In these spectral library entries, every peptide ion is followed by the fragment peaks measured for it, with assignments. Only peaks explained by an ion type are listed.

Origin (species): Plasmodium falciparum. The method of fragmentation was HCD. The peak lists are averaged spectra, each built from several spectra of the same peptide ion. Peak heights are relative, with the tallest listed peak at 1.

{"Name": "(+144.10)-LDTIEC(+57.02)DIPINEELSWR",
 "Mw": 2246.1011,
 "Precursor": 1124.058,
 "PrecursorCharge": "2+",
 "ions": [[1660.761,0.134,"y13"],[1531.721,0.142,"y12"],[1371.689,0.101,"y11"],[1256.665,0.389,"y10"],[1143.580,1.000,"y9"],[1104.536,0.146,"b8"],[1046.526,0.051,"y8"],[991.453,0.719,"b7"],[973.440,0.070,"b7-H2O"],[933.443,0.134,"y7"],[876.426,0.077,"b6"],[819.400,0.081,"y6"],[716.396,0.425,"b5"],[696.358,0.068,"int PINEEL"],[690.357,0.172,"y5"],[688.399,0.039,"a5"],[587.353,0.303,"b4"],[583.273,0.113,"int PINEE"],[569.342,0.266,"b4-H2O"],[561.315,0.231,"y4"],[559.358,0.180,"a4"],[456.258,0.718,"b3-H2O"],[454.228,0.067,"int PINE"],[448.231,0.126,"y3"],[446.273,0.098,"a3"],[373.221,0.636,"b2"],[373.136,0.063,"int NEE"],[361.198,0.084,"y2"],[325.187,0.079,"int PIN"],[258.194,0.180,"b1"],[244.093,0.088,"int NE"],[243.134,0.037,"int IE"],[230.198,0.106,"a1"],[215.139,0.046,"int TI"],[211.144,0.089,"int IP"],[201.124,0.044,"int LS"],[183.149,0.126,"int IP-CO"],[175.119,0.269,"y1"],[159.092,0.066,"immonium W"],[158.092,0.037,"y1-NH3"],[145.109,0.323,"cleaved tag"]]}
Match probability: 99%

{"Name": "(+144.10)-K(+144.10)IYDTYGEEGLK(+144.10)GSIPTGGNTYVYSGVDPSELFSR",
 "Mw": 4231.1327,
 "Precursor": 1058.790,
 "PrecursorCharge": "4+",
 "ions": [[1356.644,0.196,"y12"],[1298.691,0.105,"b21-H2O^2+"],[1193.581,0.257,"y11"],[1171.635,0.076,"b18^2+"],[1106.545,0.220,"y10"],[1049.530,0.080,"y9"],[1044.074,0.708,"b15^2+"],[1035.071,0.407,"b15-H2O^2+"],[987.533,0.302,"b14^2+"],[978.532,0.177,"b14-H2O^2+"],[950.458,0.332,"y8"],[944.017,0.076,"b13^2+"],[915.510,0.168,"b12^2+"],[872.131,0.137,"b21^3+"],[835.431,1.000,"y7"],[808.485,0.150,"b4"],[694.354,0.083,"b9^2+"],[528.241,0.123,"int PTGGNT"],[522.305,0.110,"y4"],[427.194,0.112,"int PTGGN"],[409.220,0.078,"y3"],[251.104,0.071,"int YS"],[175.119,0.108,"y1"],[145.107,0.122,"cleaved tag"],[136.076,0.463,"immonium Y"]]}
Match probability: 99%